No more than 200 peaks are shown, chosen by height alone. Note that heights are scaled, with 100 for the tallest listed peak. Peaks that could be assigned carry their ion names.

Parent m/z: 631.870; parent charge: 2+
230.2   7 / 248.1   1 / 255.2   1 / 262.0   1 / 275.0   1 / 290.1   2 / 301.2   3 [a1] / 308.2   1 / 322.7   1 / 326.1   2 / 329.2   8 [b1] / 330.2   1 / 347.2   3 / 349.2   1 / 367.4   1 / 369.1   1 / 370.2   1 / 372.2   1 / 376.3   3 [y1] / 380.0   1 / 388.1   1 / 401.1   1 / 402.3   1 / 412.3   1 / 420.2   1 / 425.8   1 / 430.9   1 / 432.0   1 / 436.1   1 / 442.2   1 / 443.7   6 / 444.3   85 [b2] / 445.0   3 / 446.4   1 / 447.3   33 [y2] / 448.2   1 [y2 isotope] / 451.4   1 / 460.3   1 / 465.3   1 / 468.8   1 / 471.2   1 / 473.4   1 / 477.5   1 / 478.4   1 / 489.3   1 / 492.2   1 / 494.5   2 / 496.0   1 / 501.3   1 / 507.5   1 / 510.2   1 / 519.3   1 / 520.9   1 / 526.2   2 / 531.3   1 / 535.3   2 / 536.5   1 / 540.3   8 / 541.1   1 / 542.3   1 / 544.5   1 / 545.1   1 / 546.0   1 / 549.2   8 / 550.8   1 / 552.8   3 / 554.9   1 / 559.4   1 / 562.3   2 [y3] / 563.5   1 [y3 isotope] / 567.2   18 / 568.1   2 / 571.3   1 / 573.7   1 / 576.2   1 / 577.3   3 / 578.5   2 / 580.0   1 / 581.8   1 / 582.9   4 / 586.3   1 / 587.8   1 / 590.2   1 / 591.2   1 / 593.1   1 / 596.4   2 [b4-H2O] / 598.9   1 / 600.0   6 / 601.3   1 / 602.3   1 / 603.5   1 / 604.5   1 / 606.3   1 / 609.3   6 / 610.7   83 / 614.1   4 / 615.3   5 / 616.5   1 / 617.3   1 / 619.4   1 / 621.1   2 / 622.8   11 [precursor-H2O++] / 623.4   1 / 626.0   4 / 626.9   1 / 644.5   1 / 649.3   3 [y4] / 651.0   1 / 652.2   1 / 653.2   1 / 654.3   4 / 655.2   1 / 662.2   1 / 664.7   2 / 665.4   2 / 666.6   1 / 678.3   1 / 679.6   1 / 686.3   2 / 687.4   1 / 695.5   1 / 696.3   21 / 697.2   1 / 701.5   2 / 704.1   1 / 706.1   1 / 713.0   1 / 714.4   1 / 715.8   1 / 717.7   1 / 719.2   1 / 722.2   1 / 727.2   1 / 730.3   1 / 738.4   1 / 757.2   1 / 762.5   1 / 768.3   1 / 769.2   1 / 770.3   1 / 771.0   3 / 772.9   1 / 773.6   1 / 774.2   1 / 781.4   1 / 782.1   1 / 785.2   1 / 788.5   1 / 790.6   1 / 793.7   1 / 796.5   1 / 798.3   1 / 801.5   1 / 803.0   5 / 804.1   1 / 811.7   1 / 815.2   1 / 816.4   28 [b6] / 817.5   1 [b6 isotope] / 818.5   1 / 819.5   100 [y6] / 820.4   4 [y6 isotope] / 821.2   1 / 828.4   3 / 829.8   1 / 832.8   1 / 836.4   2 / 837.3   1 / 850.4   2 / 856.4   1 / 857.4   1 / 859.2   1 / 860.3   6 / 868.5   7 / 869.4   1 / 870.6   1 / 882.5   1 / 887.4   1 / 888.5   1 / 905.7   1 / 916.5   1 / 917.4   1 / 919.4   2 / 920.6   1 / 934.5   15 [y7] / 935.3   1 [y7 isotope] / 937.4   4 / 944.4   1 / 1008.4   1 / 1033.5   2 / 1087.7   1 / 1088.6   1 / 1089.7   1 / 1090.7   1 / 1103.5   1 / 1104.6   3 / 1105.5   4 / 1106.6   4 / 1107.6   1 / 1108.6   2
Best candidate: [+229.1629]-VN[+0.9840]GISDAK[+229.1629]
Confidence: 99%
Formula: C49[13C]8H97N11[15N]2O18 | Calculated monoisotopic mass: 1261.7284 Da | Explained intensity: 45% | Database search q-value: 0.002 | Source protein: Kynurenine/alpha-aminoadipate aminotransferase, mitochondrial (Aadat, Q64602) | Protein positions: 360-367 | Taxon: Rattus norvegicus | Residues the ladder does not order: G3-I4

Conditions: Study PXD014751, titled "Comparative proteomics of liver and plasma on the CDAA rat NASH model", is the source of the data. The sample was taken from Rattus norvegicus. Sample conditions: strain: Han Wistar (RjHan:WI); time: 12 weeks on diet; diet: CDAA and CSAA animals mixed in one TMT plex. The proteins underwent trypsin digestion. Acquisition details: instrument Orbitrap Fusion Lumos, fragmentation CID. Fragment m/z values are accurate only to about 0.5.